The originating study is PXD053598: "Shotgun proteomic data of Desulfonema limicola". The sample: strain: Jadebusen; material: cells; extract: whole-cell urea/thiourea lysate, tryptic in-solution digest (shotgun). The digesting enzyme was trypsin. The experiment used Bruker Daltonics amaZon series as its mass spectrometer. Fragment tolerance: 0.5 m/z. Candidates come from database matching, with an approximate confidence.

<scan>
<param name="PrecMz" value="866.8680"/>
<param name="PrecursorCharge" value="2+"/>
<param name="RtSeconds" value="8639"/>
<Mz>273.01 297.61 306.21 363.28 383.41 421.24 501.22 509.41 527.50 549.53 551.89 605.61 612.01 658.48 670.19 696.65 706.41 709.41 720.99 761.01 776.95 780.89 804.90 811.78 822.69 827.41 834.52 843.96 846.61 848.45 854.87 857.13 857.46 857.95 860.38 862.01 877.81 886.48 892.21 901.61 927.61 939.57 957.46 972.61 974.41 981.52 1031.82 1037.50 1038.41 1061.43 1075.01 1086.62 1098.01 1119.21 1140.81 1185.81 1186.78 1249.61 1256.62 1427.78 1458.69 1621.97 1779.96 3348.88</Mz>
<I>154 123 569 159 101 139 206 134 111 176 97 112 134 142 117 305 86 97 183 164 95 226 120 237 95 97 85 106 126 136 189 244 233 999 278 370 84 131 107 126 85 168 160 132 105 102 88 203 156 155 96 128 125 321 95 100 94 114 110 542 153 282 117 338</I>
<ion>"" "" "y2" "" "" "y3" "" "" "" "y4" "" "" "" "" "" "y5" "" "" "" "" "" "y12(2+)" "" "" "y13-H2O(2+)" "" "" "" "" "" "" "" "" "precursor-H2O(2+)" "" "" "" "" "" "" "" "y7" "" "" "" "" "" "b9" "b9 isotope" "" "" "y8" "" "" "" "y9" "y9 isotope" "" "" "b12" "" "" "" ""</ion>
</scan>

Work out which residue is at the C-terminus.
Arginine (R)

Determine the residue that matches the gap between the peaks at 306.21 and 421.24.
The separation is 115.03, consistent with aspartate (D) at residue mass 115.03.

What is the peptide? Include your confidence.
  ATMDEVFKDFQDMR	confident, 99%

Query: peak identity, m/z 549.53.
For m/z 549.53, the assignment is y4: the last 4 residues (QDMR), charge 1+.

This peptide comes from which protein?
Sulfite reductase, dissimilatory-type, subunit beta (dsrB, A0A975GFU4), residues 164 to 177.

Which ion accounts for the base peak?
Identity of m/z 857.95: precursor-H2O(2+) - the whole peptide after loss of water.